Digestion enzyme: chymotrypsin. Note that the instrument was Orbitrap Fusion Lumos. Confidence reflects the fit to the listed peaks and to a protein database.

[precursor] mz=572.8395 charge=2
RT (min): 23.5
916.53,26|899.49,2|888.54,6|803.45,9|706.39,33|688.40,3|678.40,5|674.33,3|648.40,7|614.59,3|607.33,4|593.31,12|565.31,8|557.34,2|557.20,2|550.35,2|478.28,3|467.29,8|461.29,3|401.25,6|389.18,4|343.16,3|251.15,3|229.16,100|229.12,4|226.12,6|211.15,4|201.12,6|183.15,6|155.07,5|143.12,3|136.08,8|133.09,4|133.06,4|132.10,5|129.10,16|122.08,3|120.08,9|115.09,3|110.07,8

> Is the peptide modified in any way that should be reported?
None to report.

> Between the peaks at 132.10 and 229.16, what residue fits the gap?
Measured gap 97.06 versus residue mass 97.05: a match to proline (P).

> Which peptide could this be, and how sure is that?
VENLHLPLPL [99%]

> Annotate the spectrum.
132.10 -> y1 | 229.16 -> y2 | 229.12 -> b2 | 343.16 -> b3 | 593.31 -> b5 | 706.39 -> b6 | 803.45 -> b7 | 916.53 -> b8 | 211.15 -> y2-18 | 201.12 -> a2 | 565.31 -> a5 | 678.40 -> a6 | 888.54 -> a8 | 251.15 -> int(LH) | 461.29 -> int(LHLP) | 478.28 -> int(NLHL) | 110.07 -> imm(H)

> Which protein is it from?
Beta-casein (CSN2, P02666, Bos taurus), residues 145 to 154.

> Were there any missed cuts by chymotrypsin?
The peptide has 1, after L4.

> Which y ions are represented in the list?
y1 and y2.

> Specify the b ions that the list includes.
b2, b3, b5, b6, b7 and b8.